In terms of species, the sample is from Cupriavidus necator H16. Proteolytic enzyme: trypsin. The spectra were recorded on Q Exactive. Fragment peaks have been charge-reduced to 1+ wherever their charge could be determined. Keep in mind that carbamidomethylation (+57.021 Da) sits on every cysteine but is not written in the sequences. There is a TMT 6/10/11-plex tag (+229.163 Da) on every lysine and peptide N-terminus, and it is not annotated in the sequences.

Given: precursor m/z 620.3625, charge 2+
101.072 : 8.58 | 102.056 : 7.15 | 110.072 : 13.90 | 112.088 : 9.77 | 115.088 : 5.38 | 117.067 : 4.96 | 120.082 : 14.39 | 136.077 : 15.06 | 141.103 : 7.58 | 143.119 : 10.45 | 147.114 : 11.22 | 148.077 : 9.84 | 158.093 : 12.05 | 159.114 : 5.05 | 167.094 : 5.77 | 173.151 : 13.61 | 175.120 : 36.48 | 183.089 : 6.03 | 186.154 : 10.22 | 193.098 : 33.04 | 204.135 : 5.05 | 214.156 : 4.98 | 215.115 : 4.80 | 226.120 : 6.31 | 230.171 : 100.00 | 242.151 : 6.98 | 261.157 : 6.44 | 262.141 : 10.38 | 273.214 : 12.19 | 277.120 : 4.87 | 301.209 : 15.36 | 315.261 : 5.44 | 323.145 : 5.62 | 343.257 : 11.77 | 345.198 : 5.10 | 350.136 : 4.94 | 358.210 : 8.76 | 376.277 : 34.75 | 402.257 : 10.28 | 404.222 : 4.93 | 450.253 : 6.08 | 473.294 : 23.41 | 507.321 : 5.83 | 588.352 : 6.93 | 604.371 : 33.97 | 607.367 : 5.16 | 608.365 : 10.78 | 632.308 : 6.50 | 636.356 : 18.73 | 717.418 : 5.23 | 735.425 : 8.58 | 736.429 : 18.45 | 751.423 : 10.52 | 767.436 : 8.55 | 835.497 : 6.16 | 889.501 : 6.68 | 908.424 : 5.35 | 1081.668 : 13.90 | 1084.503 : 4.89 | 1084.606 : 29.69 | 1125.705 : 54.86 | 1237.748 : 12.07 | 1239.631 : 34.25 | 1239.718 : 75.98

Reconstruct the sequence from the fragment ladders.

Precursor (2+) at m/z 620.3625: neutral mass 1238.710 Da.

y fragments, read from the C-terminus, starting with one water and one proton (19.018):
y1 376.277: +357.259 = K(+229.16)
y2 507.321: +131.044 = M
y3 604.371: +97.050 = P
y4 767.436: +163.065 = Y
Delta mass, final y ion to intact peptide (MH+): 472.28 = a gap (could be G + W, or R + S, after taking off the terminal +229.16, in either order)

b series, reading in from the N-terminus, initial value a proton (1.007):
b1 301.209: +300.202 = A with the terminal +229.16
b2 402.257: +101.048 = T
b3 473.294: +71.037 = A
b4 636.356: +163.062 = Y
How far from the last b ion to MH+ minus water? 585.35 = a gap of unknown composition

The spectrum is assigned to ATAYPMK, calculated mass 1238.710 Da.

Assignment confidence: secure
Fragment assignments: 376.277 = y1, 507.321 = y2, 604.371 = y3, 767.436 = y4, 301.209 = b1, 402.257 = b2, 473.294 = b3, 636.356 = b4, 273.214 = a1, 608.365 = a4, 1239.718 = precursor, 136.077 = Imm-Y, 230.171 = tag ion